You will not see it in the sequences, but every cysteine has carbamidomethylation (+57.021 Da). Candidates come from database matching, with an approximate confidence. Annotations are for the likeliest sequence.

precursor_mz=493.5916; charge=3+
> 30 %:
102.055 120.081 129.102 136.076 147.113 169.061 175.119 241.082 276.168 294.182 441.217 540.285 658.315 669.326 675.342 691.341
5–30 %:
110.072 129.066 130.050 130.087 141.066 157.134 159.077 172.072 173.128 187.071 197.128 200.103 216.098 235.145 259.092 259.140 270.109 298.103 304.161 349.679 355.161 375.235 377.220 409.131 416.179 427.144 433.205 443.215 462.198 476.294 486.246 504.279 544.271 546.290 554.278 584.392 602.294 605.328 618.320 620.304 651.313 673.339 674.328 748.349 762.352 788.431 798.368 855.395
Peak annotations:
- 175.119: y1
- 375.235: y3
- 504.279: y4
- 618.320: y5
- 675.342: y6
- 788.431: y7
- 276.168: b2
- 620.304: b5
- 691.341: b6
- 658.315: y6-NH3
- 486.246: y9-NH3++
- 259.140: b2-NH3
- 416.179: internal NTEA
- 102.055: imm(E)
- 120.081: imm(F)
Interpretation: FKNTEAIGNEVTR
Certainty: 99%
Other contenders: none
Modifications: none
Elemental formula: C63H103N19O22
Calculated monoisotopic mass: 1477.7525 Da
Mass error: +0.3 ppm
Intensity explained: 36%
Measured neutral mass: 1477.753 Da
Another precursor seems to contribute: EGEEVM[+15.9949]FK/2 at m/z 492.72, with y1 147.113, b2 187.071, y2 294.182, y3 441.217, y4 540.285, y5 669.326, y6 798.368, y7 855.395

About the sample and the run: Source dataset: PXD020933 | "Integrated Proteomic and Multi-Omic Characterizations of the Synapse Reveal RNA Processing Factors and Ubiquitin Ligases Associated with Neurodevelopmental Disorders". Species listed for the study: Homo sapiens and Mus musculus. The study maps the composition of the excitatory synapse by proteomics of postsynaptic density (PSD) preparations from human iPSC-derived induced neurons and third-trimester fetal human cortex. It also maps the interactors of the neurodevelopmental disorder proteins CUL3 and DDX3X by immunoprecipitation from adult mouse cortex, with IgG as control. Protein cleavage by trypsin. Spectra from Q Exactive, fragmentation method HCD.